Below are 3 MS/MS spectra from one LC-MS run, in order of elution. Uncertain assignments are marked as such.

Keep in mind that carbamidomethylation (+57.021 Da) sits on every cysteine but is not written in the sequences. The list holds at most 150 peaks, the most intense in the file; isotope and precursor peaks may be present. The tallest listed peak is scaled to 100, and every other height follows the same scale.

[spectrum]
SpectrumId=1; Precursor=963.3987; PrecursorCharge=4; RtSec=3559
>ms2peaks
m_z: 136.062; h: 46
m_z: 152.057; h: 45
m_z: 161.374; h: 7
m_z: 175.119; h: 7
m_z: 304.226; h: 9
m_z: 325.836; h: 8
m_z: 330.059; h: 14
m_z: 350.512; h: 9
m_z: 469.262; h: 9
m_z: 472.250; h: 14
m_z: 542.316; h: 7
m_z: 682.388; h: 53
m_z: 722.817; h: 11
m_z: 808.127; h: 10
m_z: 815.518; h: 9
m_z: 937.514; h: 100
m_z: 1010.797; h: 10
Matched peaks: 175.119 is y(1)+, 469.262 is y(9)++, 472.250 is y(4)+, 682.388 is y(6)+, 937.514 is y(9)+
Candidates:
1) GDNPNS(+79.97)HPEPAPSCEREPSGDENCAEPSAPLPAER - less likely
2) GDNPNSHPEPAPS(+79.97)CEREPSGDENCAEPSAPLPAER - less likely
3) GDNPNSHPEPAPSCEREPS(+79.97)GDENCAEPSAPLPAER - less likely

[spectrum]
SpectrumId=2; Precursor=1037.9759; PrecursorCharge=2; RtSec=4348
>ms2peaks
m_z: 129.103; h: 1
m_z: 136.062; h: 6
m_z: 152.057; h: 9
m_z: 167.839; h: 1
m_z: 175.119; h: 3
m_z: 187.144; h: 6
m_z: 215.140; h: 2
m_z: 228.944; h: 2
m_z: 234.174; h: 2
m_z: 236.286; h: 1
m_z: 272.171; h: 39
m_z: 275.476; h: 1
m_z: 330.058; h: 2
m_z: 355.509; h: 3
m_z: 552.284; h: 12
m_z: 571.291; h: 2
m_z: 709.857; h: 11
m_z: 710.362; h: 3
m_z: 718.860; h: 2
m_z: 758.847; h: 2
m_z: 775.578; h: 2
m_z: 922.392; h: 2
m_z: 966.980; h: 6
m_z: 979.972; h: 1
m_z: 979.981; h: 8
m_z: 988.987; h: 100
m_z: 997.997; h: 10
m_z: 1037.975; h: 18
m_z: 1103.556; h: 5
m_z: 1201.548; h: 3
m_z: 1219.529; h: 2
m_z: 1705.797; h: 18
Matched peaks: 175.119 is y(1)+, 187.144 is a(2)+, 215.140 is b(2)+, 272.171 is y(2)+, 552.284 is y(9)-H3PO4++, 709.857 is y(12)-H3PO4++, 710.362 is y(12)-H3PO4++ isotope, 758.847 is y(12)++, 922.392 is y(15)-NH3++, 988.987 is p-H3PO4++, 1037.975 is p++, 1103.556 is y(9)-H3PO4+, 1201.548 is y(9)+, 1219.529 is b(11)-H2O+, 1705.797 is b(15)-H3PO4+
Candidates:
1) TLQTDSIDSFETQRT(+79.97)PR - more likely than not
2) TLQTDSIDS(+79.97)FETQRTPR - less likely
3) TLQTDSIDSFET(+79.97)QRTPR - less likely

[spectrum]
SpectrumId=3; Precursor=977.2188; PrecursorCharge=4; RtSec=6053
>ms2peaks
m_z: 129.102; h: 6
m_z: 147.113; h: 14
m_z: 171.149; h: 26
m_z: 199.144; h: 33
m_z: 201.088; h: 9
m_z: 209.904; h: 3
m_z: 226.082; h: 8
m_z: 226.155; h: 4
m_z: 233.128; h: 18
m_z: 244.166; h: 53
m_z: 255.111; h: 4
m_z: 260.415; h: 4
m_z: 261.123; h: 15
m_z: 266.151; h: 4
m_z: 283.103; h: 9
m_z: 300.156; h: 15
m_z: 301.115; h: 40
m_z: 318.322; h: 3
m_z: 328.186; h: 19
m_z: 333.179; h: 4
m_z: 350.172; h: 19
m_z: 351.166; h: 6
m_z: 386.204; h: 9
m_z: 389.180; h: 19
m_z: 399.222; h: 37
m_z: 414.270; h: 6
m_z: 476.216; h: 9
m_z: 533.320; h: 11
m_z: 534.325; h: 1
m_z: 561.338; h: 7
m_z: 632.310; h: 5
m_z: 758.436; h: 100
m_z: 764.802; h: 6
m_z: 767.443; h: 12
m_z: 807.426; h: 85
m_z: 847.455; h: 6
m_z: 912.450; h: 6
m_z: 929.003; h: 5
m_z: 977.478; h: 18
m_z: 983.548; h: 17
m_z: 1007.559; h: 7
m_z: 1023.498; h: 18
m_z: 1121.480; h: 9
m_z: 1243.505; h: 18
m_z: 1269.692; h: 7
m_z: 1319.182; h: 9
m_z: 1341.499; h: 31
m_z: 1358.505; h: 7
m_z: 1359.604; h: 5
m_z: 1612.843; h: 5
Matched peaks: 129.102 is y(1)-H2O+, 147.113 is y(1)+, 226.082 is b(2)-H2O+, 283.103 is b(3)-H2O+, 301.115 is b(3)+, 333.179 is y(3)+, 386.204 is y(4)-H2O+, 389.180 is int. PYQ, 632.310 is y(12)++, 758.436 is y(7)+, 807.426 is y(15)++, 983.548 is y(10)+, 1319.182 is y(25)-NH3++
Candidates:
1) ENGLPYQS(+79.97)PSVPGSMKLSPQDPRPLS(+79.97)PGALQLAGEK - less likely
2) ENGLPYQSPSVPGSMKLS(+79.97)PQDPRPLS(+79.97)PGALQLAGEK - less likely
3) ENGLPYQS(+79.97)PSVPGSMKLS(+79.97)PQDPRPLSPGALQLAGEK - less likely

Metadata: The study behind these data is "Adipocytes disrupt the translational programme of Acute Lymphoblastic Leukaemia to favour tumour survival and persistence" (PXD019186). Species: Homo sapiens. The sample: strain: Nalm-6; material: leukaemia cells isolated from co-culture; health: acute lymphoblastic leukaemia; medium: RPMI 1640 with 10% FBS; extract: phosphopeptides (TiO2 enrichment). The digest was prepared with trypsin. The instrument was Q Exactive.